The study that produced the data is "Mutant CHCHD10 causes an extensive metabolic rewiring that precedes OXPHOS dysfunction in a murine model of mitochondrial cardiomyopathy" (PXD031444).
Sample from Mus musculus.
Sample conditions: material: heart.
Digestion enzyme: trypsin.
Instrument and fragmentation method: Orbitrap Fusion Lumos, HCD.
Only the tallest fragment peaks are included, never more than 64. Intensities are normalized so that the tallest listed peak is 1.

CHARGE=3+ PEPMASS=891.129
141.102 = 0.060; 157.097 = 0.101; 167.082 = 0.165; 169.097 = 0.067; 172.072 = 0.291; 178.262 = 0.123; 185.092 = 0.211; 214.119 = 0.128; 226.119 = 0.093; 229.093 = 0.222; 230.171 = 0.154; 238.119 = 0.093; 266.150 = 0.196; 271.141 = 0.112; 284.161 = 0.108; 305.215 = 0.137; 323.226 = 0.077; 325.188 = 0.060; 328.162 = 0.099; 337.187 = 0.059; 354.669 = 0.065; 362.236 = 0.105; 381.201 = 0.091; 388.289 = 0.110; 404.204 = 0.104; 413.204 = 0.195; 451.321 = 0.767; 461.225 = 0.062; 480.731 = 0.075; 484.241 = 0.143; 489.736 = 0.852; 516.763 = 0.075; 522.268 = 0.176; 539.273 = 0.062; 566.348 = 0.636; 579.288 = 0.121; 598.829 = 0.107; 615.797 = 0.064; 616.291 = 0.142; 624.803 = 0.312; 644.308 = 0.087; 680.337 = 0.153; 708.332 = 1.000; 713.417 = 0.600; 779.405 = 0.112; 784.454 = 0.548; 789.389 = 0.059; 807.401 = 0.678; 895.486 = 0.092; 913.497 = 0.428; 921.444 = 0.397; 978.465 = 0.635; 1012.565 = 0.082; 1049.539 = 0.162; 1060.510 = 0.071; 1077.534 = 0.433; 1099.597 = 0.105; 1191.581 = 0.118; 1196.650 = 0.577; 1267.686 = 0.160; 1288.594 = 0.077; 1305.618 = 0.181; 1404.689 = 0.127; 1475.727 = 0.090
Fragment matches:
451.321  y1
566.348  y2
713.417  y3
784.454  y4
913.497  y5
1012.565  y6
1099.597  y7
1196.650  y8
598.829  y8^2
1267.686  y9
362.236  b1
522.268  b2
579.288  b3
708.332  b4
807.401  b5
921.444  b6
978.465  b7
1077.534  b8
1191.581  b9
1305.618  b11
1404.689  b12
1475.727  b13
895.486  y5-H2O
789.389  b5-H2O
1060.510  b8-NH3
1288.594  b11-NH3
680.337  a4
779.405  a5
1049.539  a8
141.102  int AP-CO
157.097  int GV
167.082  int PS-H2O
169.097  int AP
172.072  int NG
185.092  int PS
214.119  int VN
229.093  int NGG
266.150  int PSV-H2O
271.141  int VNG
284.161  int PSV
325.188  int GVAP
328.162  int GVNG
413.204  int PSVE
484.241  int PSVEA
305.215  tag ion
Candidate: (tmtpro)-GC(cam)GEVNGVNGGVAPSVEAFDK(tmtpro) - very high, 99%
Formula: C102[13C]14H185N27[15N]4O38S
Cleavages seen: 19 of 20
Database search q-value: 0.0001
Taxon: Mus musculus
Observed mass: 2670.365 Da
Stretches of unproven order: none